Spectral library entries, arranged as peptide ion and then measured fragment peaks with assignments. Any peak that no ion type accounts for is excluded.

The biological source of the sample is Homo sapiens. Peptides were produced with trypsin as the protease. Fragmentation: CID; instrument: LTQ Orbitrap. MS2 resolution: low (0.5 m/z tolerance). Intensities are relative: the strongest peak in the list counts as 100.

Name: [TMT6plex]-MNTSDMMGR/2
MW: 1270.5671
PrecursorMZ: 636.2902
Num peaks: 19
333.10 3 a1
361.15 6 b1
475.23 4 b2
477.14 2 y4-NH3
494.15 87 y4
495.19 10 y4 isotope
576.25 3 b3
696.22 2 y6
760.24 3 b5-H2O
778.46 100 b5
797.43 5 y7
894.27 2 y8-NH3
909.42 14 b6
910.41 2 b6 isotope
911.63 17 y8
1040.45 10 b7
1041.46 1 b7 isotope
1097.45 11 b8
1098.48 2 b8 isotope
Confidence in the match: very high, 99%

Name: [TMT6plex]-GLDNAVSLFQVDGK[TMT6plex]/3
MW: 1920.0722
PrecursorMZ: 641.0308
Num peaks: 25
376.21 7 y1
377.15 1 y1 isotope
388.25 2 y5++
433.19 24 y2
434.50 9 b7-H2O++
461.86 3 y6++
500.54 10 b8++
530.27 6 y3-H2O
531.32 2 y3-H2O isotope
548.30 34 y3
549.27 9 y3 isotope
562.01 2 y8++
574.16 46 b9++
647.35 10 y4
648.40 3 y4 isotope
687.74 100 b11++
775.35 6 y5
776.40 3 y5 isotope
799.43 9 b6
800.54 5 b6 isotope
886.38 2 b7
922.39 2 y6
999.49 10 b8
1000.55 7 b8 isotope
1146.62 4 b9
Confidence in the match: very high, 99%

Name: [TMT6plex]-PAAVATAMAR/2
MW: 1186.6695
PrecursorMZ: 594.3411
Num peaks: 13
175.06 11 y1
229.11 14 y2-NH3
246.24 7 y2
469.39 18 b3
568.35 29 b4
585.25 100 prec-H2O++
620.20 19 y6
719.20 15 y7
772.35 12 y8-H2O
790.23 27 y8
793.43 21 b7-H2O
861.39 26 y9
942.35 9 b8
Confidence in the match: very high, 99%

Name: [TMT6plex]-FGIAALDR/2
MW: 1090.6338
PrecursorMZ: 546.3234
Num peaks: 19
158.05 3 y1-NH3
175.11 28 y1
377.22 14 b1
378.30 2 b1 isotope
386.10 5 y3-NH3
403.24 3 y3
434.17 14 b2
435.11 3 b2 isotope
457.14 3 y4-NH3
474.20 4 y4
519.26 11 a3
537.45 19 prec-H2O++
618.28 23 b4
658.23 3 y6
689.56 33 b5
715.35 28 y7
802.48 19 b6
803.61 3 b6 isotope
917.53 100 b7
Confidence in the match: very high, 99%